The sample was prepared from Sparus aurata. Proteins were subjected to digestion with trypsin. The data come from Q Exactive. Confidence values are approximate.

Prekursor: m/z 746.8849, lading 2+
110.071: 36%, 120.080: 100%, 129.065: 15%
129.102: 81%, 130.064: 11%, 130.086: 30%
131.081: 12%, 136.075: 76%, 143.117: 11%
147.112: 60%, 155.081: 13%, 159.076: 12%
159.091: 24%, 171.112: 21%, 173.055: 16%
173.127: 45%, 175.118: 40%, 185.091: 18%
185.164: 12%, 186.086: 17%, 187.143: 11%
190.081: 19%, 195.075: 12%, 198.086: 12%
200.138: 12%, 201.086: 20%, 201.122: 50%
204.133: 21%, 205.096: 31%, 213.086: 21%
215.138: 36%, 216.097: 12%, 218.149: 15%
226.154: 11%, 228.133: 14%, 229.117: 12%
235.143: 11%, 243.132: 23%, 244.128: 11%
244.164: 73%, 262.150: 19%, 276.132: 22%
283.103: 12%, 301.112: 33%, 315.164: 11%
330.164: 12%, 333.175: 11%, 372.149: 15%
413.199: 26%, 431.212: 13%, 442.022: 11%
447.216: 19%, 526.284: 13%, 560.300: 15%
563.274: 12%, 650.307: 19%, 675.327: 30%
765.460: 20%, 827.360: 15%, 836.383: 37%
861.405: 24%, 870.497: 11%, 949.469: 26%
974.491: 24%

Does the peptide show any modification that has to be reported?
No, nothing to report.

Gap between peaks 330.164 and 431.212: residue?
The spacing of 101.048 matches threonine (T), whose residue mass is 101.048.

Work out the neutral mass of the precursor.
1491.755 Da, which is the difference m/z − 1.00728 multiplied by 2.

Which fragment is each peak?
147.112 y1+ +K, 563.274 y5+, 650.307 y6+ +S, 836.383 y7+ +W, 949.469 y8+ +I, 201.122 b2+ +SL, 330.164 b3+ +E, 431.212 b4+ +T, 129.102 y1-H2O+, 130.086 y1-NH3+, 413.199 b4-H2O+, 526.284 b5-H2O+, 173.127 a2+, 159.091 W immonium

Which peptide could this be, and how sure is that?
SLETIIWSSQNSK
Certainty: confident, 99%
Close rivals: none close

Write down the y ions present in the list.
y1, y5, y6, y7 and y8.

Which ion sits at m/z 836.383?
m/z 836.383 corresponds to y7+, i.e. the last 7 residues (WSSQNSK), charge 1+.

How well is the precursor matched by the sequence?
Since the calculated m/z is 746.8857, the error works out to -1.1 ppm.

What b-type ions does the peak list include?
b2, b3 and b4.